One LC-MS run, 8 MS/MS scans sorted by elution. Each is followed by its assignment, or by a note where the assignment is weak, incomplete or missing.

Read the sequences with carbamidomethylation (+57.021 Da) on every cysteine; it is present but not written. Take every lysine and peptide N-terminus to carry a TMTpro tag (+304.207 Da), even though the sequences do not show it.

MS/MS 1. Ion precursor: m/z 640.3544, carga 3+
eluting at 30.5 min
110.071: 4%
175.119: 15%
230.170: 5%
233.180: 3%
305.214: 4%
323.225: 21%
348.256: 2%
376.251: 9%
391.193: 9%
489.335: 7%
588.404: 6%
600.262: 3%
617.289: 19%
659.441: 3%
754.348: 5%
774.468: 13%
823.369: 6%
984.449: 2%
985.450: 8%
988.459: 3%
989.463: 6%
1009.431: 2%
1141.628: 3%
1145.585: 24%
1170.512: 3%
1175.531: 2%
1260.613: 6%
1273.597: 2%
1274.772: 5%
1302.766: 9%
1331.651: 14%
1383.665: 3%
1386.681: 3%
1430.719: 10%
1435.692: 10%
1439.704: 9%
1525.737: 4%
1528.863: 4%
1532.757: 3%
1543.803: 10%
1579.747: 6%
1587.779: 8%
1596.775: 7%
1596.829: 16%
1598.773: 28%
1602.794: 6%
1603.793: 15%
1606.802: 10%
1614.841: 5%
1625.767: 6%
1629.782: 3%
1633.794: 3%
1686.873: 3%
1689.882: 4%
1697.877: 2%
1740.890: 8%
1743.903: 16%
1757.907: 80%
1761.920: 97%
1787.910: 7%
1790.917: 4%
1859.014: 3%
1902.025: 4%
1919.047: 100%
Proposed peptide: unassigned

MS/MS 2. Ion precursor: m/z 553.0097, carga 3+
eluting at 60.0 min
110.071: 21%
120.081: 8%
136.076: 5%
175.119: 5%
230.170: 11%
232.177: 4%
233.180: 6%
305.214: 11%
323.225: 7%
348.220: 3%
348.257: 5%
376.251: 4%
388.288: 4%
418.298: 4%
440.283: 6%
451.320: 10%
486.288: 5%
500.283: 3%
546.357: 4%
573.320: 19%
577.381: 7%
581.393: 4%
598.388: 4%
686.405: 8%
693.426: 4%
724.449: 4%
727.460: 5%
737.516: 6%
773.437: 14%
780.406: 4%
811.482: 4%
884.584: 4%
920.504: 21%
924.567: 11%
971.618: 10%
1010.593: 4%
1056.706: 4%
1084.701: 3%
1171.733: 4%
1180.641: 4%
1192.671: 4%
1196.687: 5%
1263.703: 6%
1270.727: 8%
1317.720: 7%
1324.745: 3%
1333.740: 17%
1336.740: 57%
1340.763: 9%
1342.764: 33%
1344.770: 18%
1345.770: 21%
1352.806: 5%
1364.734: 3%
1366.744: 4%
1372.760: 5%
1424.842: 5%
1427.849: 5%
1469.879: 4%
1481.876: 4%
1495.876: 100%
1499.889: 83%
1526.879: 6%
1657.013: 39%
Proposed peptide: no peptide assigned

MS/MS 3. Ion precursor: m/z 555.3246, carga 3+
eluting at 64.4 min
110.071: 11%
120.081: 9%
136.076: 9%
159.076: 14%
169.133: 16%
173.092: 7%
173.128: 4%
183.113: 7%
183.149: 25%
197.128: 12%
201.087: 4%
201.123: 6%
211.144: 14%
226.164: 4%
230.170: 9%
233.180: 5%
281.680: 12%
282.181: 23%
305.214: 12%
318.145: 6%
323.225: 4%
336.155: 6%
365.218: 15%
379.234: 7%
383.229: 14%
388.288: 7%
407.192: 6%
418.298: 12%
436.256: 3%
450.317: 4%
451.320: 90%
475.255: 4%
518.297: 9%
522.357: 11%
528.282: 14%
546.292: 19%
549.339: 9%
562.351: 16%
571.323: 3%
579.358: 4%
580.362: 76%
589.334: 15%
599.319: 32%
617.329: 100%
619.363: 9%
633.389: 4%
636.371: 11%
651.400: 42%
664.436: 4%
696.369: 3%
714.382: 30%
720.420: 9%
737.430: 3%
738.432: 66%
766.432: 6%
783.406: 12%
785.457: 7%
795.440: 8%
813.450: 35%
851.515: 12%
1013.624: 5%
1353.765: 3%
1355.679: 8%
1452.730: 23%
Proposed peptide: unidentified

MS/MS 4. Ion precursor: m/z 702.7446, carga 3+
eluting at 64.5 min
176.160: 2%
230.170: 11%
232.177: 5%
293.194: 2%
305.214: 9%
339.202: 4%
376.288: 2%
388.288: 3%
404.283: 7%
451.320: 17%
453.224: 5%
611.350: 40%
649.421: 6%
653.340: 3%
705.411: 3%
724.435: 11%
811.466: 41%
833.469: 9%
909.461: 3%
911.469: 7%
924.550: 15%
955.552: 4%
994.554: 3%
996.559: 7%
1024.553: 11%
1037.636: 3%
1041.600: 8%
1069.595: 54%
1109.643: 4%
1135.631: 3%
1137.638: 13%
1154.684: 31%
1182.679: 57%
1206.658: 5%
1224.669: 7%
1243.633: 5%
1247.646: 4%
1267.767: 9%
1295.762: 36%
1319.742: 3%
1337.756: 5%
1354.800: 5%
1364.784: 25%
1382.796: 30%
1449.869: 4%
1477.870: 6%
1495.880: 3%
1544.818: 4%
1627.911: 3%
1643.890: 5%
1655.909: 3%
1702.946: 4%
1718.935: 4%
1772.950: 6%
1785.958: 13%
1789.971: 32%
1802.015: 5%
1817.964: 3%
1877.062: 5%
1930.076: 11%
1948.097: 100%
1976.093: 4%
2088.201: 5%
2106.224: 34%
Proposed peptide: no peptide assigned

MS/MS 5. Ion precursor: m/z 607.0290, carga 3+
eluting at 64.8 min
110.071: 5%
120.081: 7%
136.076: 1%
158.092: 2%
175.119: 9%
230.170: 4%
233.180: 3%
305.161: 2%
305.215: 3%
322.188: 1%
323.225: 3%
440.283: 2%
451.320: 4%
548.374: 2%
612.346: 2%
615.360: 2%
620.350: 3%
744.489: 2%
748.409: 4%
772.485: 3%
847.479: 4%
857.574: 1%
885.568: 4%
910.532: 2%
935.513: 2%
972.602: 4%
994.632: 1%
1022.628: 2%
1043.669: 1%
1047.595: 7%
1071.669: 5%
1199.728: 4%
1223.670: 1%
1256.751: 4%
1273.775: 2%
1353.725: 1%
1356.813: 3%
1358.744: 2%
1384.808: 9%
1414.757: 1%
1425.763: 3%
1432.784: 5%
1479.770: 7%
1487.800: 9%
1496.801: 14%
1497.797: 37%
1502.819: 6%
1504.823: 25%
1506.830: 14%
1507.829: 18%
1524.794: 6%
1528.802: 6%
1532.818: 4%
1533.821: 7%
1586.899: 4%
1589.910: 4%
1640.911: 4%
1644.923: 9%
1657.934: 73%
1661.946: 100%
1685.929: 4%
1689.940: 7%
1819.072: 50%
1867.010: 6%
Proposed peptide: none found

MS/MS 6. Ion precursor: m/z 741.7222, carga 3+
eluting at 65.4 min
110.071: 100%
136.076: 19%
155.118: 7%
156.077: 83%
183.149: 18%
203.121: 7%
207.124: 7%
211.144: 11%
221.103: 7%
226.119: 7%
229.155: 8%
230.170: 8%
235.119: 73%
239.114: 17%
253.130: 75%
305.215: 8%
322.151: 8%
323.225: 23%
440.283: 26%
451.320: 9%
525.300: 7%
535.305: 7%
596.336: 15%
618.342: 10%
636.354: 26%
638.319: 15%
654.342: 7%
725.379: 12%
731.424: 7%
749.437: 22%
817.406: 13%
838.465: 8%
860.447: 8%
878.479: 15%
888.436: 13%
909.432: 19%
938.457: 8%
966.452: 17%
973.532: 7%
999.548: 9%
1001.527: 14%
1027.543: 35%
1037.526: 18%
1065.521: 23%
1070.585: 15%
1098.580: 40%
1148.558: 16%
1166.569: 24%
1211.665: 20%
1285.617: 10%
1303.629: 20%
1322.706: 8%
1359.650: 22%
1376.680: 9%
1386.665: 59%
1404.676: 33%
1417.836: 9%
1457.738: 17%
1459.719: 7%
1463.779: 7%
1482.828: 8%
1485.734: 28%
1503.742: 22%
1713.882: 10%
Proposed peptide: no peptide assigned

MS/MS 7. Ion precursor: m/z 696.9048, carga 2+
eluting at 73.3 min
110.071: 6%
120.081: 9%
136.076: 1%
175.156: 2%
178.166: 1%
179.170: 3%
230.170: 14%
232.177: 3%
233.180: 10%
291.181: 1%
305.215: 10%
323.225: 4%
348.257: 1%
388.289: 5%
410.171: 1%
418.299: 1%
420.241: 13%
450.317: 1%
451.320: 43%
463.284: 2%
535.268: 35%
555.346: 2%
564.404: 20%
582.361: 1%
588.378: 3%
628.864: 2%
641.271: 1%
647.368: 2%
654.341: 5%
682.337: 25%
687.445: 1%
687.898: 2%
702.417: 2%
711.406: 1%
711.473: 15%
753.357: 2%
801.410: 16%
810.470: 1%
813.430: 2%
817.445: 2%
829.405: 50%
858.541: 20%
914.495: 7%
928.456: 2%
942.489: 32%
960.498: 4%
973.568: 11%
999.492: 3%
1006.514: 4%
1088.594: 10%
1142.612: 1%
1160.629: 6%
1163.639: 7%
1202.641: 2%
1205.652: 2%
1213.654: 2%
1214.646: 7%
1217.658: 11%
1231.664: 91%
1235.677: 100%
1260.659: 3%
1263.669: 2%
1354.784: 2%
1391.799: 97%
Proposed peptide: unknown

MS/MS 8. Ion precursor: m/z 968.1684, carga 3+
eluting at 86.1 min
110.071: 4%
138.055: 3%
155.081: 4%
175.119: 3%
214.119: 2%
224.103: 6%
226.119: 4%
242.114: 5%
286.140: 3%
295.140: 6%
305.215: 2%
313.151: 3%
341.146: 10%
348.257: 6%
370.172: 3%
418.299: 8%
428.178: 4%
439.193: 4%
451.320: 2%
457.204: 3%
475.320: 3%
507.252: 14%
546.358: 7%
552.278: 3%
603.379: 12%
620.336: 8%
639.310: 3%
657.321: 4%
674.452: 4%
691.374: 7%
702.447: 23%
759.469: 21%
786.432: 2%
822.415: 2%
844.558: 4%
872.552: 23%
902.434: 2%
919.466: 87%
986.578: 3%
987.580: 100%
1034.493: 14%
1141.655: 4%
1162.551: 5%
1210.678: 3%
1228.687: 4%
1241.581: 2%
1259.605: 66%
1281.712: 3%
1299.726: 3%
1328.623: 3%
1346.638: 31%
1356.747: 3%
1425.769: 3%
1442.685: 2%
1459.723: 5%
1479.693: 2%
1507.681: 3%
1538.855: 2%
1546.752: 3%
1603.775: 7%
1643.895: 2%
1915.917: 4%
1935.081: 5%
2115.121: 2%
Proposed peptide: no confident match

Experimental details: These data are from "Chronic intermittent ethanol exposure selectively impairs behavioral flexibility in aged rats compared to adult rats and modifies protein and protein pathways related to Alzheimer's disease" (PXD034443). Taxonomy: Rattus norvegicus. The sample: material: hippocampus; time: aged (70 weeks old at start); tmt mix: ethanol gavage and water gavage rats; fraction: 4. Proteolysis: trypsin. Spectra were acquired on Q Exactive HF.